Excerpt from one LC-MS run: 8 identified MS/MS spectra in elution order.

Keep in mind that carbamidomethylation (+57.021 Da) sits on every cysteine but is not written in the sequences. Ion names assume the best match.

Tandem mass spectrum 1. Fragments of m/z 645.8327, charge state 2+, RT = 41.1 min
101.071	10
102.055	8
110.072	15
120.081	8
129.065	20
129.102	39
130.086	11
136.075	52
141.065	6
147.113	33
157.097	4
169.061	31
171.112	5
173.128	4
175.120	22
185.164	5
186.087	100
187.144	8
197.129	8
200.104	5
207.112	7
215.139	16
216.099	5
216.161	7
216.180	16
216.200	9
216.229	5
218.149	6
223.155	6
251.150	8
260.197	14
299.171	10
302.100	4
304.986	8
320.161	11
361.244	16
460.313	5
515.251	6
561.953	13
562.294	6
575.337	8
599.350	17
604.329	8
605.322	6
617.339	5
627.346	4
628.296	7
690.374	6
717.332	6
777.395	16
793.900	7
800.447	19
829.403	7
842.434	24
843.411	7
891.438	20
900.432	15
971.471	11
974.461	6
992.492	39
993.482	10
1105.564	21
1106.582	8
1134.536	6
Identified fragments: y1 at 147.113; y2 at 260.197; y3 at 361.244; y4 at 460.313; y5 at 575.337; y6 at 690.374; y7 at 777.395; y8 at 891.438; y9 at 992.492; y10 at 1105.564; b2 at 186.087; b3 at 299.171; y1-H2O at 129.102; y1-NH3 at 130.086; b2-NH3 at 169.061; Q immonium at 101.071
Match: GQLTNSDDVTIK [very strong, 99%]
Calculated monoisotopic mass: 1289.6463 Da
Backbone bonds with an ion: 10 of 11
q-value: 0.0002
Stretches of unproven order: G1-Q2

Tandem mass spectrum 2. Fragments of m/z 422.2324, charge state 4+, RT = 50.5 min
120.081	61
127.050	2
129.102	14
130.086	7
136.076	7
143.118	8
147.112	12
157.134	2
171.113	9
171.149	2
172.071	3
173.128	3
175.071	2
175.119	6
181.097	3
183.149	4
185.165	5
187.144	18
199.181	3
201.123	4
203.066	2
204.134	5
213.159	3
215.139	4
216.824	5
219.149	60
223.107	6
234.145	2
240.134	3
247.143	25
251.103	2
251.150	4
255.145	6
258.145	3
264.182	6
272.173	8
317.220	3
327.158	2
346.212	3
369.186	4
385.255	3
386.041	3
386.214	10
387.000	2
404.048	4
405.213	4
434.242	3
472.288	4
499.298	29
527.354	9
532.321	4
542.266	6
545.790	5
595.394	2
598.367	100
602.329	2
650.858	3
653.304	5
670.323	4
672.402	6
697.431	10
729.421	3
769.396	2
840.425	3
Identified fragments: y1 at 147.112; y2 at 234.145; y5 at 542.266; y6 at 670.323; y7 at 769.396; y8 at 840.425; y10 2+ at 545.790; y11 2+ at 602.329; y12 2+ at 650.858; y12 3+ at 434.242; b2 at 172.071; y1-H2O at 129.102; y1-NH3 at 130.086; y6-NH3 at 653.304
Match: NGLTPLHLAVQGNHSK [strong, 90%]
Calculated monoisotopic mass: 1684.9009 Da
Backbone bonds with an ion: 10 of 15
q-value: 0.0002
Stretches of unproven order: N1-G2, L3-T4, H7-L8, G12-H14

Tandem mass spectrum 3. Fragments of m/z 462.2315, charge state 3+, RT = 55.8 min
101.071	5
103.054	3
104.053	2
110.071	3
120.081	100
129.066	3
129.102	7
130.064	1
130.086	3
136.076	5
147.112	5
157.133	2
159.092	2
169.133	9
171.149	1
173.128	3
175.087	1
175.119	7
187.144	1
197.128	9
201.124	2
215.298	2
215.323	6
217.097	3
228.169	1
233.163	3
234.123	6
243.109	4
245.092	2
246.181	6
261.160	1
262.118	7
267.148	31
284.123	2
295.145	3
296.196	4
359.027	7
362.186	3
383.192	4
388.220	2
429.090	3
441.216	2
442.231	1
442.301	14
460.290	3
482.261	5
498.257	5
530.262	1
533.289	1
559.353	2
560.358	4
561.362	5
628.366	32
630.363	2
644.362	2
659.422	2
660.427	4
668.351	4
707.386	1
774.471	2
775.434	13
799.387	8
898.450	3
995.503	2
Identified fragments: y1 at 175.119; y3 at 441.216; y5 at 668.351; y6 at 799.387; y7 at 898.450; y8 at 995.503; y8 2+ at 498.257; b2 at 129.066; b3 at 243.109; a2 at 101.071; M immonium at 104.053; H immonium at 110.071; F immonium at 120.081
Match: GANFPVMNLHER [very strong, 99%]
Calculated monoisotopic mass: 1383.6718 Da
Backbone bonds with an ion: 8 of 11
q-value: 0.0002
Stretches of unproven order: G1-A2, N8-L9, H10-E11

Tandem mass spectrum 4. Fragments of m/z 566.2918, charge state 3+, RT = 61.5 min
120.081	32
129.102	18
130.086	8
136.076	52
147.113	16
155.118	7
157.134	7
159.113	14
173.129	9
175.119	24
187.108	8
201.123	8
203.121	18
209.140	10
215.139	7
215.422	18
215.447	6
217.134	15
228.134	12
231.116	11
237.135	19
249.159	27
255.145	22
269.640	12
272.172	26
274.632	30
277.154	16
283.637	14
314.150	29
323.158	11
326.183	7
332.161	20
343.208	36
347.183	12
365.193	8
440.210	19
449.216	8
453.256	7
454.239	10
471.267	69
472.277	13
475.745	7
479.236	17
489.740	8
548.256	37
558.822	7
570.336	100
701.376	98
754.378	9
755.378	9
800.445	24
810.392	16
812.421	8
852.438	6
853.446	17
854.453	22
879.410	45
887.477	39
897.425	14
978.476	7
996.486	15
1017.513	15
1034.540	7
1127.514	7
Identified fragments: y1 at 175.119; y2 at 272.172; y3 at 343.208; y4 at 471.267; y5 at 570.336; y6 at 701.376; y7 at 800.445; y8 at 887.477; y9 at 1034.540; b2 at 237.135; b3 at 365.193; b4 at 479.236; b5 2+ at 283.637; b6 2+ at 332.161; b7 at 810.392; b8 at 897.425; b8 2+ at 449.216; b9 at 996.486; y2-NH3 at 255.145; y3-NH3 at 326.183; y4-H2O at 453.256; y4-NH3 at 454.239; y9-NH3 at 1017.513; b3-H2O at 347.183; b4-H2O 2+ at 231.116; b5-H2O at 548.256; b5-H2O 2+ at 274.632; b6-H2O 2+ at 323.158; b8-H2O at 879.410; b8-H2O 2+ at 440.210; b9-H2O at 978.476; b9-H2O 2+ at 489.740; a2 at 209.140; internal SV-CO at 159.113; internal SV at 187.108; internal VQ at 228.134; F immonium at 120.081
Match: HVQNSPFSVMVQAPR [very strong, 99%]
Calculated monoisotopic mass: 1695.8515 Da
Backbone bonds with an ion: 13 of 14
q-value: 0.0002
Stretches of unproven order: H1-V2

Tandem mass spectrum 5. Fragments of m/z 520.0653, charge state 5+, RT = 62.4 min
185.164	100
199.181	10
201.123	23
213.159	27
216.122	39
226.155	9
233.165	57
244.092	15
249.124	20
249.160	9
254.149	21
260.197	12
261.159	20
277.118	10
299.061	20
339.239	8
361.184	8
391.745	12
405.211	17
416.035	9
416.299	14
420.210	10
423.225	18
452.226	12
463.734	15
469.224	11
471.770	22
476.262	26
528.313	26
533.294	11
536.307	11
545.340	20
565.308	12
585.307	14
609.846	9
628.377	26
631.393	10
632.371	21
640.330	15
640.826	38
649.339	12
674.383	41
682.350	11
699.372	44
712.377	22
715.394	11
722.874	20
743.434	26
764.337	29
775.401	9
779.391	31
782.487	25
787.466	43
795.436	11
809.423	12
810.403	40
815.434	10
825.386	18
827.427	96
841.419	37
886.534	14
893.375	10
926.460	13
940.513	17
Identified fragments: y3 at 416.299; y5 at 628.377; y8 2+ at 471.770; y9 2+ at 528.313; y10 2+ at 609.846; y13 2+ at 775.401; b7 at 815.434; y12-H2O 2+ at 722.874
Match: ALKPFEEMTSDEYLADKPDLRK [strong, 90%]
Calculated monoisotopic mass: 2595.2891 Da
Backbone bonds with an ion: 7 of 21
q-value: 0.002
Stretches of unproven order: A1-E7, M8-T9, S10-E12, A15-K17, P18-D19, L20-K22

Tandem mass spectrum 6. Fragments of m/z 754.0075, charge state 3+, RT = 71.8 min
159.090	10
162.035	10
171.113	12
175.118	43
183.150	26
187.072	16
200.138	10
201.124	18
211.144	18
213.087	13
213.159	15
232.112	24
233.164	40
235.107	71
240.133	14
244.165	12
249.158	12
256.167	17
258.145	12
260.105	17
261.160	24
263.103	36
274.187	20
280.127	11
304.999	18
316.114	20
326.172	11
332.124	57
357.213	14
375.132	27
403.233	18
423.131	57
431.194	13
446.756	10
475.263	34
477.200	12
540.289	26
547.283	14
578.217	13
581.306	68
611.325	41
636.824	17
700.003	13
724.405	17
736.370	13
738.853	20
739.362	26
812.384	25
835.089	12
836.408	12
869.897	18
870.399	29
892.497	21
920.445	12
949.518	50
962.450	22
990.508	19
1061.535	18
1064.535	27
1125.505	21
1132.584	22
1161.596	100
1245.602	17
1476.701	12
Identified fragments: y1 at 175.118; y2 at 274.187; y3 at 403.233; y4 at 540.289; y5 at 611.325; y6 at 724.405; y8 at 892.497; y8 2+ at 446.756; y9 at 949.518; y9 2+ at 475.263; y10 at 1064.535; y11 at 1161.596; y11 2+ at 581.306; y14 at 1476.701; y14 2+ at 738.853; y15 2+ at 812.384; y16 2+ at 869.897; b2 at 263.103; b3 at 423.131; y12-H2O 2+ at 636.824; a2 at 235.107; internal GE at 187.072; internal PD at 213.087; internal CV-CO at 232.112; internal CV at 260.105; internal GEE at 316.114; internal CVD at 375.132; y16 2+ iso1 at 870.399
Match: DFCVDFGEEPDGPALAHEVR [very strong, 99%]
Calculated monoisotopic mass: 2258.9902 Da
Backbone bonds with an ion: 15 of 19
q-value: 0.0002
Stretches of unproven order: D1-F2, G7-E9, P13-A14

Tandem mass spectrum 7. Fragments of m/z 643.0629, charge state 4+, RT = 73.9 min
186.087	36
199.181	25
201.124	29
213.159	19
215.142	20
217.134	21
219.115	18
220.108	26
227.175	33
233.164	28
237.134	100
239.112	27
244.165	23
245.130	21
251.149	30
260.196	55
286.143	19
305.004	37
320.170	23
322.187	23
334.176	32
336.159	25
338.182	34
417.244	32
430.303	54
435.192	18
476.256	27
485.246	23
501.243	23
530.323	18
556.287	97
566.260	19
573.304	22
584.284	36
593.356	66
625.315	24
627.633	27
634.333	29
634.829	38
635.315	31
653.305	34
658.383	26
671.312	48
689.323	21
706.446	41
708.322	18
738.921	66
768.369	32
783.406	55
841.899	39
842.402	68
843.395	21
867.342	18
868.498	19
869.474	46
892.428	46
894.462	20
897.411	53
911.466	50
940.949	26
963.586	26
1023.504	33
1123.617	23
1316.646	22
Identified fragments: y2 at 260.196; y4 at 430.303; y5 at 593.356; y6 at 706.446; y9 at 963.586; y10 at 1123.617; y13 2+ at 768.369; y14 2+ at 841.899; y15 2+ at 892.428; y16 2+ at 940.949; y16 3+ at 627.633; b2 at 237.134; b3 at 338.182; b4 at 501.243; b6 at 689.323; b3-H2O at 320.170; b5-H2O at 584.284; b6-H2O at 671.312; b6-H2O 2+ at 336.159; internal LYG at 334.176; y14 2+ iso1 at 842.402
Match: VHTYTSPTFCDHCGSLLYGLIK [very strong, 99%]
Calculated monoisotopic mass: 2568.2141 Da
Backbone bonds with an ion: 13 of 21
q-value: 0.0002
Stretches of unproven order: V1-H2, T5-S6, C10-H12, G14-L16, G19-L20, I21-K22

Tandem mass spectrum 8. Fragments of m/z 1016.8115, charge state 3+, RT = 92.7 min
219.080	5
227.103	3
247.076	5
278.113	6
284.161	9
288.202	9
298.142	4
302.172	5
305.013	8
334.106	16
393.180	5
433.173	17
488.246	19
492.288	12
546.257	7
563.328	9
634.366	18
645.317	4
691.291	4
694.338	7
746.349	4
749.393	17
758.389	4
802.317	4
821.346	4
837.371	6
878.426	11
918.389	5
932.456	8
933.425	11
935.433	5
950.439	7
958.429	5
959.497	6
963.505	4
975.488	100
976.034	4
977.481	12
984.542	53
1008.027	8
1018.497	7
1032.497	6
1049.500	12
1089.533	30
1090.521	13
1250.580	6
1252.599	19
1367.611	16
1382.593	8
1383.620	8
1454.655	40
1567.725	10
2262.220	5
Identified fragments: y2 at 288.202; y4 at 492.288; y5 at 563.328; y6 at 634.366; y7 at 749.393; y8 at 878.426; y9 at 975.488; y9 2+ at 488.246; y10 at 1089.533; y11 at 1252.599; y12 at 1367.611; y13 at 1454.655; y14 at 1567.725; b3 at 302.172; b7 at 837.371; b8 at 950.439; b9 at 1049.500; b12 at 1382.593; b3-H2O at 284.161; b6-NH3 at 691.291; b8-NH3 at 933.425; b9-NH3 at 1032.497; b11-NH3 at 1250.580; internal SM at 219.080; internal PE at 227.103; internal MD at 247.076; internal YN at 278.113; internal SMD at 334.106; internal VSMD at 433.173
Match: TSLYNEELVSMDVISDYNPEDAAGFIR [very strong, 99%]
Calculated monoisotopic mass: 3047.4070 Da
Backbone bonds with an ion: 17 of 26
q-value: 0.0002
Stretches of unproven order: T1-L3, Y4-E7, S10-D12, G24-F25, I26-R27

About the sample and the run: The protease here was trypsin. Data were collected with HCD fragmentation on Q Exactive HF-X.